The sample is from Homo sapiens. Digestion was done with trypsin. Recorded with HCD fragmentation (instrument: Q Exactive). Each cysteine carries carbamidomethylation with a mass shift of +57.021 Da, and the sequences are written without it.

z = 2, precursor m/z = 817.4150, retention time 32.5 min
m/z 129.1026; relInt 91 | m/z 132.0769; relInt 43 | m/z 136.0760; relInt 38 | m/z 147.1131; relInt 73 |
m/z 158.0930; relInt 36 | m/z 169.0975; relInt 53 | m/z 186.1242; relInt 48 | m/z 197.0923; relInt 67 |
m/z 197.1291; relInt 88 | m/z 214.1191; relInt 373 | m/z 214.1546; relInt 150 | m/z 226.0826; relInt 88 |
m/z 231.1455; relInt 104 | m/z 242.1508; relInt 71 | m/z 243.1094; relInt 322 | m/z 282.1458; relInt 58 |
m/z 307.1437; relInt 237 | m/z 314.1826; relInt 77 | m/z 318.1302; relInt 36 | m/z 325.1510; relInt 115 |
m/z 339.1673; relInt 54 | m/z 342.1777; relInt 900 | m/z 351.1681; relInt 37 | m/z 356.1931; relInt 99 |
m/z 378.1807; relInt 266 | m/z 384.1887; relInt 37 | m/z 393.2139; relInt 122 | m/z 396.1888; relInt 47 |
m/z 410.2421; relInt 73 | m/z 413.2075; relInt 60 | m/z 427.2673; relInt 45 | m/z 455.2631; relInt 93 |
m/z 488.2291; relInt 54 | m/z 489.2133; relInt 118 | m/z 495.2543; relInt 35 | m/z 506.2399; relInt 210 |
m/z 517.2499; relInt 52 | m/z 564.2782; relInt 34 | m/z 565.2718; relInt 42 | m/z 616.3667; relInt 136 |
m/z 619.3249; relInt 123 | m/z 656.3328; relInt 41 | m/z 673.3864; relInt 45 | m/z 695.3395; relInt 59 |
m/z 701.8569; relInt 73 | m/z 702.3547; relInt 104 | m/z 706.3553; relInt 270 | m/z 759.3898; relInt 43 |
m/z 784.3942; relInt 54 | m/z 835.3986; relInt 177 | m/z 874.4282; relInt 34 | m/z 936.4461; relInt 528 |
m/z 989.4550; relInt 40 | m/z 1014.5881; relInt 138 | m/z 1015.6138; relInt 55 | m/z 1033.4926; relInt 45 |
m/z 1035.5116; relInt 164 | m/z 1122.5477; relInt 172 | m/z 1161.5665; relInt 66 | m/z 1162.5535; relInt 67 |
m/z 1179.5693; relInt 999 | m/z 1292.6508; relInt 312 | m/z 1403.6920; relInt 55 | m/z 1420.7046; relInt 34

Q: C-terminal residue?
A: K = lysine.

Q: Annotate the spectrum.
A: y1 = 147.11; y2 = 307.14; y3 = 378.18; y4 = 506.24; y5 = 619.32; y6 = 706.36; y7 = 835.40; y8 = 936.45; y9 = 1035.51; y10 = 1122.55; y11 = 1179.57; y12 = 1292.65; y13 = 1420.70; b2 = 214.12; b3 = 342.18; b4 = 455.26; y1-H2O = 129.10; y4-H2O = 488.23; y4-NH3 = 489.21; y11-H2O = 1161.57; y13-NH3 = 1403.69; y13-H2O++ = 701.86; b2-NH3 = 197.09; b3-NH3 = 325.15; b5-NH3 = 495.25; a2 = 186.12; a3 = 314.18; a4 = 427.27; int. QI-CO = 214.15; int. QI = 242.15; int. NQ = 243.11; int. TES = 318.13; int. NQI = 356.19; y13-H2O++ iso1 = 702.35

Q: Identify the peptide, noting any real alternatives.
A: VNQIGSVTESLQACK (85%); VNQIGSVTESIQACK (15%)
I/L variants: identical fragment masses.

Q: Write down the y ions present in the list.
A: y1, y2, y3, y4, y5, y6, y7, y8, y9, y10, y11, y12 and y13.

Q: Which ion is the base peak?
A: It is y11 at m/z 1179.5693: the last 11 residues (GSVTESLQACK), charge 1+.